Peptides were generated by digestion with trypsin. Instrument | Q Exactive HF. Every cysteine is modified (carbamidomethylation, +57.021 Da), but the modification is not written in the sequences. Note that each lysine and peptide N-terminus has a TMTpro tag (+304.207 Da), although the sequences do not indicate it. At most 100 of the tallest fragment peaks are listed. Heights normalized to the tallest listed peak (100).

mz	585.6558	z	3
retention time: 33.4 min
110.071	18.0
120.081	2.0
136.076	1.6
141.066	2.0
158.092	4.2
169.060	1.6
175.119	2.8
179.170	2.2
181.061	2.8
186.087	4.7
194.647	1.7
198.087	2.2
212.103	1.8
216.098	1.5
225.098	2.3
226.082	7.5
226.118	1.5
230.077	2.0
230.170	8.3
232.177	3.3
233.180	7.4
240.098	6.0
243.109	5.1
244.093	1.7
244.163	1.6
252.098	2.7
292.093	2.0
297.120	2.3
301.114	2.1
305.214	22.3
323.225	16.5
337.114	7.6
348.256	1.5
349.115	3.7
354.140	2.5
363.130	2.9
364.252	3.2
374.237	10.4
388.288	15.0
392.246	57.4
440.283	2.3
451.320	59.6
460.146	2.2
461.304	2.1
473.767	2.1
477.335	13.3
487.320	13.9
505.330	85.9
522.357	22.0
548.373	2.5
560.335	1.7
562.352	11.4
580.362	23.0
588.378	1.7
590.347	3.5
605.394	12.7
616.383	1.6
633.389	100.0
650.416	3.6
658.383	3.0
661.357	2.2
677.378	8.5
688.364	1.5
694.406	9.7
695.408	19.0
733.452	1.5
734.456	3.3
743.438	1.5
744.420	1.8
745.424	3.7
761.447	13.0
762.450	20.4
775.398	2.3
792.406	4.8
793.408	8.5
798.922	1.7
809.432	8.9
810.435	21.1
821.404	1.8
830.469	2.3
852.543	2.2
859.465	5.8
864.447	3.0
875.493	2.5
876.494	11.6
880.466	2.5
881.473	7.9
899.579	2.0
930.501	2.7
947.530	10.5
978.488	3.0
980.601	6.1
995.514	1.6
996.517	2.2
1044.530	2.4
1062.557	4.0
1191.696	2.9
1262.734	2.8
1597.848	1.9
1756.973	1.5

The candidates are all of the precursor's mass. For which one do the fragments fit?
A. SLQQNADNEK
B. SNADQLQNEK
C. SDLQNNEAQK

The answer is A. Totals of matched b and y ions: 10 for A, 4 for B and 3 for C.

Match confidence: very strong
Assigned peaks:
ion	m/z
y1	451.320
y2	580.362
y3	694.406
y4	809.432
y5	880.466
b1	392.246
b2	505.330
b3	633.389
b4	761.447
b5	875.493
y2-H2O	562.352
y3-NH3	677.378
y4-NH3	792.406
b2-H2O	487.320
b4-H2O	743.438
b4-NH3	744.420
b7-NH3	1044.530
a1	364.252
a2	477.335
a3	605.394
a4	733.452
int(NA-CO)	158.092
int(NA)	186.087
int(NE-CO)	216.098
int(NE-H2O)	226.082
int(DN)	230.077
int(QN)	243.109
int(NE)	244.093
int(NAD)	301.114
whole tag	305.214